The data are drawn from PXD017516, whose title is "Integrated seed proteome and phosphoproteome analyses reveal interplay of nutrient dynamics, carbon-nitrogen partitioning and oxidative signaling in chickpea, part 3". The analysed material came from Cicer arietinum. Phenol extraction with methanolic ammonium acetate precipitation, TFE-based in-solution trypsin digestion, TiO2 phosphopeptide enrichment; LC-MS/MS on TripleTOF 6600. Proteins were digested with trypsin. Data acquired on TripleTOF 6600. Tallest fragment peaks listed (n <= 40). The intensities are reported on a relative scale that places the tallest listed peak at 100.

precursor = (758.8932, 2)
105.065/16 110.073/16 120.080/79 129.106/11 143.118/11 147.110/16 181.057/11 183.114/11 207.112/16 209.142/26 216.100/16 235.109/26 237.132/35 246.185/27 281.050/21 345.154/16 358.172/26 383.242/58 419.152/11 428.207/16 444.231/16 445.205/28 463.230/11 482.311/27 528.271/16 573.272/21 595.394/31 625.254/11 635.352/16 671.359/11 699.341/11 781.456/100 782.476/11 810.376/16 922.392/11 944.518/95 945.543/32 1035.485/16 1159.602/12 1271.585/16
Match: (pyro)-QVFSQYGELVHVK - 99%
Mods: cyclisation to pyroglutamate on the N-terminus; Formula: C71H105N17O20; Explained intensity: 67%; Bond coverage: 9 of 12; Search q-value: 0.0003; Precursor neutral mass: 1515.772 Da; Residues the ladder does not order: Q1-F3, G7-E8
What each peak is: [(147.110, "y1"), (246.185, "y2"), (383.242, "y3"), (482.311, "y4"), (595.394, "y5"), (781.456, "y7"), (944.518, "y8"), (1159.602, "y10"), (358.172, "b3"), (445.205, "b4"), (573.272, "b5"), (922.392, "b8"), (1035.485, "b9"), (1271.585, "b11"), (528.271, "y9-NH3(2+)"), (183.114, "a2"), (207.112, "internal FS-CO"), (235.109, "internal FS"), (110.073, "imm H"), (120.080, "imm F")]